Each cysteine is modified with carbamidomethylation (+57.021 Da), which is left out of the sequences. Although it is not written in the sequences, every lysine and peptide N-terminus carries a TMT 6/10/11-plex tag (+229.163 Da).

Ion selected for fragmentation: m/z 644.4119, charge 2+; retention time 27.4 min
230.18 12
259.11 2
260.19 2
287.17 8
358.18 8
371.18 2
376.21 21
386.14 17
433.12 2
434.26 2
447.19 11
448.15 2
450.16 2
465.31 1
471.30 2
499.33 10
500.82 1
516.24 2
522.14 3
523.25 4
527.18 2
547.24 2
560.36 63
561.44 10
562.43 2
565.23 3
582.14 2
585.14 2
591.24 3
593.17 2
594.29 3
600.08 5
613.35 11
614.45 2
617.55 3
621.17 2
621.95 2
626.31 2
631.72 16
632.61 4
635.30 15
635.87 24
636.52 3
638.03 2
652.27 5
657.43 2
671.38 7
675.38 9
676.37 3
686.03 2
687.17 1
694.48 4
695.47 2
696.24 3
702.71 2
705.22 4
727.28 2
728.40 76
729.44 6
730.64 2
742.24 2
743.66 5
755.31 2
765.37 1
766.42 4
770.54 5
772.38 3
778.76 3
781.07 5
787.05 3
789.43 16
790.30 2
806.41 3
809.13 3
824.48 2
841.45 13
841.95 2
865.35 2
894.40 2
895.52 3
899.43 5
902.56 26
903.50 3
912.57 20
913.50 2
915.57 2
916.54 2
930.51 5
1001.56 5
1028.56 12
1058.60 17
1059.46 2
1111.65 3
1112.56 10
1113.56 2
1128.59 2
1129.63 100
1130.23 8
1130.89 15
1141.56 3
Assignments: 376.21 -> y1, 447.19 -> y2, 560.36 -> y3, 675.38 -> y4, 789.43 -> y5, 902.56 -> y6, 1001.56 -> y7, 287.17 -> b1, 386.14 -> b2, 499.33 -> b3, 613.35 -> b4, 728.40 -> b5, 841.45 -> b6, 912.57 -> b7, 772.38 -> y5-NH3, 894.40 -> b7-H2O, 895.52 -> b7-NH3, 259.11 -> a1, 358.18 -> a2 or y1-H2O, 635.30 -> precursor-H2O 2+, 448.15 -> y2 isotope, 561.44 -> y3 isotope, 614.45 -> b4 isotope, 676.37 -> y4 isotope, 729.44 -> b5 isotope, 790.30 -> y5 isotope, 903.50 -> y6 isotope, 913.50 -> b7 isotope
What it could be:
* GVLNDLAK (98%)
Mods: only the fixed ones | Calculated monoisotopic mass: 1286.7964 Da | Mass error: +10.0 ppm | Bonds covered: 7 of 7 | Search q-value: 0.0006 | Protein: Chaperone protein ClpB (clpB, P63285) | Protein positions: 261-268 | Taxon: Escherichia coli

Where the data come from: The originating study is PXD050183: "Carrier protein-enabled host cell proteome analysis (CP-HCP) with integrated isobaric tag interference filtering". The sample was sourced from Escherichia coli. Experimental condition: strain: DH5-alpha; material: cell lysate digest; medium: LB broth. Proteolysis: trypsin. MS2 spectra: CID, acquired on Orbitrap Fusion. Fragment tolerance: 0.5 m/z.